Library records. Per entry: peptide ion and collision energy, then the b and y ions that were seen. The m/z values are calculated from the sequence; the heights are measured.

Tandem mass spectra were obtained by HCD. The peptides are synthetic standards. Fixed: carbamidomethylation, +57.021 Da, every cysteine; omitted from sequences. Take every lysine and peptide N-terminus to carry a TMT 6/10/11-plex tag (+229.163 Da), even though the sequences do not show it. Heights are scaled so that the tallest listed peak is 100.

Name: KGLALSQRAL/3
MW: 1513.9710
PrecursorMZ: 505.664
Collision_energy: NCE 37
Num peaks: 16
132.10 39 y1
203.14 19 y2
294.22 26 b1 2+
322.73 28 b2 2+
359.24 9 y3
379.27 68 b3 2+
414.79 94 b4 2+
471.33 100 b5 2+
487.30 11 y4
514.85 77 b6 2+
574.33 42 y5
578.88 43 b7 2+
687.41 27 y6
758.45 39 y7
871.54 12 y8
928.56 33 y9

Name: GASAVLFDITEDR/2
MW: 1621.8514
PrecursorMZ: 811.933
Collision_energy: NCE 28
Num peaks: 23
175.12 81 y1
287.19 8 b1
290.15 37 y2
358.23 16 b2
445.26 12 b3
516.30 22 b4
520.24 5 y4
615.37 33 b5
633.32 100 y5
728.45 28 b6
748.35 7 y6
875.52 14 b7
895.42 12 y7
990.55 85 b8
1008.50 16 y8
1103.63 11 b9
1107.57 9 y9
1178.61 6 y10
1204.68 3 b10
1265.64 11 y11
1333.72 12 b11
1336.67 4 y12
1448.75 30 b12

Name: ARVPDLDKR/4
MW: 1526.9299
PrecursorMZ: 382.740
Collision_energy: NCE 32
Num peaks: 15
175.12 10 y1
229.16 11 b2 2+
266.69 100 y2 2+
278.69 2 b3 2+
301.21 2 b1
324.21 1 y3 2+
324.86 3 y6 3+
380.75 16 y4 2+
384.73 34 b5 2+
438.26 7 y5 2+
441.27 5 b6 2+
451.95 5 b8 3+
486.79 19 y6 2+
498.79 54 b7 2+
536.32 3 y7 2+

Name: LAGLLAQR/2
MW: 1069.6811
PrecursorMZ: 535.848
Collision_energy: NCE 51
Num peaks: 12
175.12 59 y1
303.18 5 y2
343.25 34 b1
374.21 6 y3
414.29 27 b2
471.31 100 b3
487.30 4 y4
584.40 61 b4
600.38 2 y5
657.40 5 y6
697.48 11 b5
728.44 7 y7

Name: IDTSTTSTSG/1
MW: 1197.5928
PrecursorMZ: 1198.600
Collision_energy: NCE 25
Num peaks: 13
343.25 44 b1
452.20 1 y5
458.28 100 b2
553.25 2 y6
559.33 38 b3
646.36 48 b4
741.33 2 y8
747.41 60 b5
848.46 77 b6
856.35 4 y9
935.49 61 b7
1036.54 65 b8
1123.57 51 b9

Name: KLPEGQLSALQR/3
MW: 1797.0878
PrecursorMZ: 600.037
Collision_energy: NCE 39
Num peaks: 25
175.12 88 y1
294.22 100 b1 2+
303.18 10 y2
350.76 70 b2 2+
399.29 5 b3 2+
416.26 10 y3
463.81 52 b4 2+
487.30 12 y4
492.32 25 b5 2+
549.80 5 y10 2+
556.35 95 b6 2+
574.33 38 y5
587.43 32 b1
612.89 48 b7 2+
656.41 65 b8 2+
687.41 25 y6
691.92 35 b9 2+
700.51 10 b2
748.47 8 b10 2+
812.50 10 b11 2+
815.47 8 y7
872.49 38 y8
1001.54 10 y9
1098.59 52 y10
1211.67 15 y11

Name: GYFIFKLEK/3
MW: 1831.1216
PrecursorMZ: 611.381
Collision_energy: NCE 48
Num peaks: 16
287.19 64 b1
376.28 65 y1
450.26 86 b2
488.33 5 y4 2+
505.32 42 y2
561.87 7 y5 2+
597.32 100 b3
607.87 11 b6 2+
618.40 45 y3
664.41 4 b7 2+
691.94 4 y7 2+
710.41 53 b4
728.93 2 b8 2+
857.48 23 b5
975.66 3 y4
1122.73 3 y5

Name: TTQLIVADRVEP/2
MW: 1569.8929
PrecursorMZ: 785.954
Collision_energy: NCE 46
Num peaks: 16
116.07 10 y1
331.22 46 b1
432.27 29 b2
500.28 63 y4
560.32 100 b3
615.31 4 y5
673.41 82 b4
686.35 4 y6
785.42 6 y7
786.49 38 b5
885.56 8 b6
898.50 3 y8
956.60 2 b7
1011.58 3 y9
1071.62 7 b8
1240.69 2 y11

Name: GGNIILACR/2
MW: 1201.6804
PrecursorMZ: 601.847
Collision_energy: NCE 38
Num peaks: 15
175.12 79 y1
287.19 12 b1
335.15 12 y2
344.21 8 b2
406.19 15 y3
458.26 51 b3
519.27 13 y4
571.34 100 b4
632.35 12 y5
684.42 64 b5
745.44 5 y6
797.51 28 b6
859.48 2 y7
868.55 14 b7
916.50 5 y8

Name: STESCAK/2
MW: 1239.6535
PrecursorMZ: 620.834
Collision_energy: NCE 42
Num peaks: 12
317.20 56 b1
376.28 75 y1
418.25 39 b2
447.31 50 y2
547.29 100 b3
607.34 41 y3
634.32 41 b4
694.38 97 y4
794.36 65 b5
823.42 35 y5
865.39 33 b6
924.47 49 y6

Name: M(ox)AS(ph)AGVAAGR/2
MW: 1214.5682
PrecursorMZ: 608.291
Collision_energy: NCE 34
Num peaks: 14
175.12 59 y1
232.14 23 y2
303.18 23 y3
374.21 55 y4
377.21 32 b1
448.24 15 b2
473.28 15 y5
530.30 37 y6
601.34 100 y7
743.30 8 b5
768.34 5 y8
839.38 6 y9
842.37 11 b6
913.41 5 b7